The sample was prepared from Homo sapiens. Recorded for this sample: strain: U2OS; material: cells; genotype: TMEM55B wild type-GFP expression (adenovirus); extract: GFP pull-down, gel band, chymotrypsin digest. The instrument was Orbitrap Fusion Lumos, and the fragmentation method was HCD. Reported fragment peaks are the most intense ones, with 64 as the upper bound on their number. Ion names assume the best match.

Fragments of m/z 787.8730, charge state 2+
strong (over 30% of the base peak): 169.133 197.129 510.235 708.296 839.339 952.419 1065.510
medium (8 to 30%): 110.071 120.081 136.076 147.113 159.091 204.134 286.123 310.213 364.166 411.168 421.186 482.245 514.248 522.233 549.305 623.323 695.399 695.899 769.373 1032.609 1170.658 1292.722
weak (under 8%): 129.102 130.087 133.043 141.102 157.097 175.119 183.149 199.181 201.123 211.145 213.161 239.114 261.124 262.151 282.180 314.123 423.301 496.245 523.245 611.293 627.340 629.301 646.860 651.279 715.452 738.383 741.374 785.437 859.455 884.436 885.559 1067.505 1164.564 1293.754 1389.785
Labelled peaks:
ion	m/z
y1	147.113
y2	204.134
y3	364.166
y4	421.186
y5	522.233
y6	651.279
y7	708.296
y8	839.339
y9	952.419
y10	1065.510
y11	1164.564
b3	314.123
b4	411.168
b5	510.235
b6	623.323
y1-18	129.102
y1-17	130.087
a3	286.123
a5	482.245
internal PV-28	169.133
internal IP-28	183.149
internal PV	197.129
internal IP	211.145
internal VI	213.161
internal IPV	310.213
immonium C(cam)	133.043
Proposed sequence: C[Pyro-carbamidomethyl]GIPVIIMGETGC[Carbamidomethyl]GK
Chance of being right: 70%
Could also be: another sequence or form - 30%
Precursor neutral mass: 1573.731 Da